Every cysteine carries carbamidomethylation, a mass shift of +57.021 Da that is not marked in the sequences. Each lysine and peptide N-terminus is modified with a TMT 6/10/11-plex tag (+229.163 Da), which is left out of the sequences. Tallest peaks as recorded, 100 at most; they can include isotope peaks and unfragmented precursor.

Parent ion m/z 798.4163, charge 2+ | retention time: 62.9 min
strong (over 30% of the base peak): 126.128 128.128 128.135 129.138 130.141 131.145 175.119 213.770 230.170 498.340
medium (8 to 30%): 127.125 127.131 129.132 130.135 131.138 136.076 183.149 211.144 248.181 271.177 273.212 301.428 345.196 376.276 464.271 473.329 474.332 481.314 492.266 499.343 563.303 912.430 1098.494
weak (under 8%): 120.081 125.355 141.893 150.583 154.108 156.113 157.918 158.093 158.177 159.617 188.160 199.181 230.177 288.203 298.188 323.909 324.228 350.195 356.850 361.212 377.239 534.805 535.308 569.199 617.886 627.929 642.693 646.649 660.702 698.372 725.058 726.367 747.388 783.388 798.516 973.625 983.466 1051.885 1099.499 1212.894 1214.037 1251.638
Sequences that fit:
* DFAYGEADPLIR	99%
Molecular formula: C70[13C]4H111N16[15N]O22; Error: -0.9 ppm; Explained intensity: 80%; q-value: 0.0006; Protein match: Tubulin--tyrosine ligase-like protein 12 (Ttll12, Q3UDE2); Location: 236-247; Protein's organism: Mus musculus; Stretches of unproven order: P9-L10
Explained peaks: 175.119 (y1+) | 288.203 (y2+) | 498.340 (y4+) | 1251.638 (y11+) | 345.196 (b1+) | 492.266 (b2+) | 563.303 (b3+) | 726.367 (b4+) | 783.388 (b5+) | 912.430 (b6+) | 983.466 (b7+) | 1098.494 (b8+) | 158.093 (y1-NH3+) | 271.177 (y2-NH3+) | 481.314 (y4-NH3+) | 464.271 (a2+) | 535.308 (a3+) | 698.372 (a4+) | 183.149 (internal PL-CO) | 211.144 (internal PL) | 324.228 (internal PLI) | 120.081 (immonium F) | 136.076 (immonium Y) | 230.170 (cleaved tag) | 126.128 (tag reporter) | 127.125 (tag reporter) | 127.131 (tag reporter) | 128.128 (tag reporter) | 128.135 (tag reporter) | 129.132 (tag reporter) | 129.138 (tag reporter) | 130.135 (tag reporter) | 130.141 (tag reporter) | 131.138 (tag reporter) | 131.145 (tag reporter) | 499.343 (y4+ isotope) | 1099.499 (b8+ isotope)

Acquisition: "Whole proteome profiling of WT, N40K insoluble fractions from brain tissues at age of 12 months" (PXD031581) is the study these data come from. Species of origin: Mus musculus. Sample details: run type: fraction series; material: hippocampus; time: 12 months of age; extract: RIPA-insoluble fraction (8 M urea, 2% SDS); tmt mix: wild type and N40K transgenic; fraction: 32. Proteolysis was carried out with trypsin. How were the spectra acquired? On Q Exactive HF, using HCD.